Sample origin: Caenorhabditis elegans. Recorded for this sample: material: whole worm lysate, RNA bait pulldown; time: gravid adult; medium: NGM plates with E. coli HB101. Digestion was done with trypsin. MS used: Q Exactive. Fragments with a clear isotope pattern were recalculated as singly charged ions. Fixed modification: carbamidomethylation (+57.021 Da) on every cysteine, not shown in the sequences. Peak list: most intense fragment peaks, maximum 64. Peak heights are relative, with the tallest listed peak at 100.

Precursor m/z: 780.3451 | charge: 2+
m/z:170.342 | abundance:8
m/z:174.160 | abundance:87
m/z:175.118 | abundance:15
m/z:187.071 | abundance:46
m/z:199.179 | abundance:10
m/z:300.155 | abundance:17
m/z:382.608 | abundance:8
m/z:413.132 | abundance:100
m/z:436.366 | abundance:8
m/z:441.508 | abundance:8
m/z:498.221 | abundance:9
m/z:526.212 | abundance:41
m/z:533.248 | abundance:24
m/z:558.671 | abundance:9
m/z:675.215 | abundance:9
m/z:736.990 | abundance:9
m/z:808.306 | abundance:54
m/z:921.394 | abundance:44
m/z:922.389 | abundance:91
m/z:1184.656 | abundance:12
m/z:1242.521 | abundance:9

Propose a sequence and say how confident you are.
[Gln->pyro-Glu]-QDGELLLCDTCPR
Confidence: 99%

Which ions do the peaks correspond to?
y1 175.12
y4 533.25
y6 808.31
y7 921.39
b4 413.13
b5 526.21
a5 498.22
int GE 187.07
int GEL 300.16

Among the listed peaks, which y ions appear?
y1, y4, y6 and y7.

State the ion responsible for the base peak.
The m/z 413.132 peak is b4, meaning the first 4 residues (QDGE), charge 1+.

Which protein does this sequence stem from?
Protein let-418 (let-418, G5EBZ4), residues 264 to 276.

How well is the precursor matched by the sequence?
0.0 ppm, based on a calculated m/z of 780.3451.